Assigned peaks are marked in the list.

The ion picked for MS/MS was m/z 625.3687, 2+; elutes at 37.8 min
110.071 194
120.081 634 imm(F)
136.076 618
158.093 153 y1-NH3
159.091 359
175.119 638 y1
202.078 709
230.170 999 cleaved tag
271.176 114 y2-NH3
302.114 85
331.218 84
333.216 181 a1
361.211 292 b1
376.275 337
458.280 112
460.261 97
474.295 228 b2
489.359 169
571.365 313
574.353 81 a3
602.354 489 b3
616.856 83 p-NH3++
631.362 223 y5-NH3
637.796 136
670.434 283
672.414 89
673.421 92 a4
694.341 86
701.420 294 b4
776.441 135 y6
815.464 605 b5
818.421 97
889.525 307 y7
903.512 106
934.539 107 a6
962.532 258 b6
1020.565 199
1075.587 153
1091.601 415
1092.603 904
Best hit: (+229.16)-MLQVNFLR - almost certain, 99%
Modifications: a TMT 6/10/11-plex tag on the N-terminus | Chemical formula: C54[13C]4H97N14[15N]O13S | Calculated mass: 1248.7216 Da | Precursor error: +1.0 ppm | Bond coverage: 7 of 7 | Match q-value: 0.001 | Neutral mass: 1248.723 Da | Residues the ladder does not order: none

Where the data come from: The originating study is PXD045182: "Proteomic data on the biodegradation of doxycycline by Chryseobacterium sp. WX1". The sample was obtained from Chryseobacterium sp. P567. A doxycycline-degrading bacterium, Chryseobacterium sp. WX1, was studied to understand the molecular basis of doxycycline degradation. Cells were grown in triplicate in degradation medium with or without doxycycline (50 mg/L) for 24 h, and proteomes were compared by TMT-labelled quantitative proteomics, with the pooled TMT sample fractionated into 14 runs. Conditions of this sample: strain: WX1; material: cells; time: 24 h; medium: doxycycline degradation medium. Peptides were produced with trypsin as the protease. Peptides were fragmented with HCD and the spectra were recorded on Orbitrap Exploris 480.